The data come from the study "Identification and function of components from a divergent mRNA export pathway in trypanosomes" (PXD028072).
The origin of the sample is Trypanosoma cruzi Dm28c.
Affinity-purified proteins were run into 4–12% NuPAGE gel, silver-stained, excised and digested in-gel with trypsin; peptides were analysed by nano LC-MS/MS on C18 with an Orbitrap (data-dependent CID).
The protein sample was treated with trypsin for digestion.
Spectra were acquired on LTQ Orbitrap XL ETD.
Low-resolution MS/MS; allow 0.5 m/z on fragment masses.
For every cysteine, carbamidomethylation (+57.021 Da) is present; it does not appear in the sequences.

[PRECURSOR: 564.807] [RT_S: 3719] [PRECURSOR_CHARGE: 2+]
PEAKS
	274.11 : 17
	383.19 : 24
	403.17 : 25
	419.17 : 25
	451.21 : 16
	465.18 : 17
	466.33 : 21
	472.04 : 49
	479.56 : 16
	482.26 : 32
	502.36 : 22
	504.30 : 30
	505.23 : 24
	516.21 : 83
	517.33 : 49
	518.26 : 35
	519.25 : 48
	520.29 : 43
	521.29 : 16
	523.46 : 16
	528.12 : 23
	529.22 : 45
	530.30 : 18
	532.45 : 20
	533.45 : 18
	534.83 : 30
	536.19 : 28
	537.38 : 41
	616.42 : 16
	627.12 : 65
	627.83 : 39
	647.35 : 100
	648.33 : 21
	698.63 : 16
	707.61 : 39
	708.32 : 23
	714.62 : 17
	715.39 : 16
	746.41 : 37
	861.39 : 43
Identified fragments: 274.11 (y2) | 383.19 (b4) | 403.17 (y3) | 482.26 (b5) | 516.21 (y4) | 536.19 (y9(2+)) | 647.35 (y5) | 648.33 (y5 isotope) | 708.32 (b7-18) | 746.41 (y6) | 861.39 (y7)
Best hit: GPLDVMLEVR (very high)
Modified residues: none
Intensity explained: 34%
Species: Trypanosoma cruzi
Measured neutral mass: 1127.599 Da
Order not shown by the fragments: P2-L3, V9-R10